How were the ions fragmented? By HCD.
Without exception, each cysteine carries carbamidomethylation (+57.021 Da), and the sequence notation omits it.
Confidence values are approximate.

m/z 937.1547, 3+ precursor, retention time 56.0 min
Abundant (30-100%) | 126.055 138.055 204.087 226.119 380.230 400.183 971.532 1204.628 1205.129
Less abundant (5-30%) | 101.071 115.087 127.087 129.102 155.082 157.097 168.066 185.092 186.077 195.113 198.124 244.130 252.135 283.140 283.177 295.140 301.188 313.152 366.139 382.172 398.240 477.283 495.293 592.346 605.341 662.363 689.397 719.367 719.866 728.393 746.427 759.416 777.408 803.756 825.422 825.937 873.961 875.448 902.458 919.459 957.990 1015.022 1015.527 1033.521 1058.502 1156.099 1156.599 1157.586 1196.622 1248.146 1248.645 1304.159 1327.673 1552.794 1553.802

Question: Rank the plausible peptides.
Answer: SARSPPGKPQGPPPQGGNQPQGPPPPPGK (almost certain, 99%)

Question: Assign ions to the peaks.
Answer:
101.071  Imm-Q
129.102  y(1)-18
252.135  internal PPG
283.140  internal PQG
283.177  y(3)-18
301.188  y(3)
380.230  y(4)-18
398.240  y(4)
477.283  internal PPGKP
495.293  y(5)
592.346  y(6)
605.341  internal PPGKPQ
689.397  y(7)
719.866  y(15)-17(2+)
746.427  y(8)
825.422  y(17)(2+)
873.961  y(18)(2+)
902.458  y(19)(2+)
957.990  y(20)-17(2+)
971.532  y(10)
1015.022  y(21)(2+)
1015.527  y(21)(2+) 13C
1156.099  y(24)(2+)
1156.599  y(24)(2+) 13C
1196.622  y(12)-17
1204.628  y(25)(2+)
1205.129  y(25)(2+) 13C
1248.146  y(26)(2+)
1248.645  y(26)(2+) 13C
1327.673  y(14)
1552.794  y(16)
1553.802  y(16) 13C

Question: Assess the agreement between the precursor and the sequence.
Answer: Referenced to the computed m/z of 937.1546, the error is +0.1 ppm.